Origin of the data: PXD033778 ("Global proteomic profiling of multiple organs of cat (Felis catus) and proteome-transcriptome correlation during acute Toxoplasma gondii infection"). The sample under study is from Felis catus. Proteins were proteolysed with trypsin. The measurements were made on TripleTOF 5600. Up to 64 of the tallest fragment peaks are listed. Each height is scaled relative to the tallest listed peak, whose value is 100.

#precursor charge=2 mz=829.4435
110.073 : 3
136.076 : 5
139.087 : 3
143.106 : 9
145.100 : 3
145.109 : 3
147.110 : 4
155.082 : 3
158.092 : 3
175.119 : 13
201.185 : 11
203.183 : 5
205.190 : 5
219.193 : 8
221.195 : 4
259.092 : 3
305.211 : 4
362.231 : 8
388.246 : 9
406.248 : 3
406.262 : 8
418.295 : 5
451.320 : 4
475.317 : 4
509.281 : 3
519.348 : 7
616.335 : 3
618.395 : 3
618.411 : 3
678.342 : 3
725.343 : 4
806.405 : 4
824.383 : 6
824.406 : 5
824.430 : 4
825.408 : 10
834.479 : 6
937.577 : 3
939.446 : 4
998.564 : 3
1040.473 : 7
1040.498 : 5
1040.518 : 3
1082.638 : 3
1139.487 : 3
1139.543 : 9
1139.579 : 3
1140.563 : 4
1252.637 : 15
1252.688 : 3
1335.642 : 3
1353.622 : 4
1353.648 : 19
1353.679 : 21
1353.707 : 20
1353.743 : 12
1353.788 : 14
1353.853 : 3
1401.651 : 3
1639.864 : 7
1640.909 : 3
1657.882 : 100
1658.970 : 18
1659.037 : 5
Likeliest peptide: [+304.2054]-TIVTDVFQGSMR (0.99)
PTMs: an iTRAQ 8-plex tag on the N-terminus | Elemental formula: C65[13C]7H120N19[15N]O22S | Mass error: -5.3 ppm | Share of listed intensity explained: 39% | Backbone bonds with an ion: 7 of 11 | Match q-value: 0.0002 | Source protein: ubiquitinyl hydrolase 1 (USP39, A0ABI7W4D2) | Species: Felis catus | Observed mass: 1656.872 Da | Order not fixed by the main ion series: F7-M11
Assigned peaks: 1657.882 (p) | 1252.637 (y11) | 175.119 (y1) | 1139.543 (y10) | 406.262 (b1) | 519.348 (b2) | 1040.473 (y9) | 834.479 (b5) | 824.406 (y7) | 725.343 (y6) | 939.446 (y8) | 806.405 (y7-H2O) | 305.211 (intact tag) | 618.411 (b3) | 158.092 (y1-NH3)